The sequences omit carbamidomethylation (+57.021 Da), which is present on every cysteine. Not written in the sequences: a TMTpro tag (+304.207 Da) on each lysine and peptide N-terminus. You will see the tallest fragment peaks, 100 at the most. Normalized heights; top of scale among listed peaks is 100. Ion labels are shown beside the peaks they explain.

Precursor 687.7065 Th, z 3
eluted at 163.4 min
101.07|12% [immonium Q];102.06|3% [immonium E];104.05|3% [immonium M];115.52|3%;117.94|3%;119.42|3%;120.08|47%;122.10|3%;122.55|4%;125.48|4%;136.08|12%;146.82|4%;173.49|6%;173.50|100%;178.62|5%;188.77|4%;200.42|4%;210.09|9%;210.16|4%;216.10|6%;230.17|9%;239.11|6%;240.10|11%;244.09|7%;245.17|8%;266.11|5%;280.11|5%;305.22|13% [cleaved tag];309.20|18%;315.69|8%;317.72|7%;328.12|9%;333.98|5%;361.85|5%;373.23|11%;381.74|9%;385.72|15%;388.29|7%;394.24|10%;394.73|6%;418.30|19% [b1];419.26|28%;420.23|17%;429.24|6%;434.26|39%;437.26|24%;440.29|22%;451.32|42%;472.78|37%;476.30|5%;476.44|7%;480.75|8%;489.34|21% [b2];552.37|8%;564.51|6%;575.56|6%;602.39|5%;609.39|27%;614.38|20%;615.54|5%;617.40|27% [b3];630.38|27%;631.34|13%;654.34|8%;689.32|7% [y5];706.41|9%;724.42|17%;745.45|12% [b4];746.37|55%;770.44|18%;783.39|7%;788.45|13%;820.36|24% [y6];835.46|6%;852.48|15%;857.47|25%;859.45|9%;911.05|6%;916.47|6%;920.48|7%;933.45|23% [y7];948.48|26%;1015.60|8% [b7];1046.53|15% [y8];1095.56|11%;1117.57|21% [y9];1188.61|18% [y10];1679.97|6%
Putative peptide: LAQQQAALLMQQEER - 0.99
Calculated mass: 2060.1009 Da; Mass error: -1.6 ppm; Bond coverage: 10 of 14; Protein: Splicing factor 3B subunit 2 (Sf3b2, Q3UJB0); Species: Mus musculus
Probably mixed in: EPVGTCFLQDGTK [z=3] - 451.32 is y1, 552.37 is y2, 609.39 is y3, 630.38 is b3, 724.42 is y4, 788.45 is b5, 852.48 is y5, 948.48 is b6, 1095.56 is b7

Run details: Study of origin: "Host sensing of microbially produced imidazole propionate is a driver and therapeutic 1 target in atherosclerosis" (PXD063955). The sample derives from Mus musculus. The proteins underwent trypsin digestion. The measurements used Orbitrap Fusion as the mass spectrometer and HCD for fragmentation.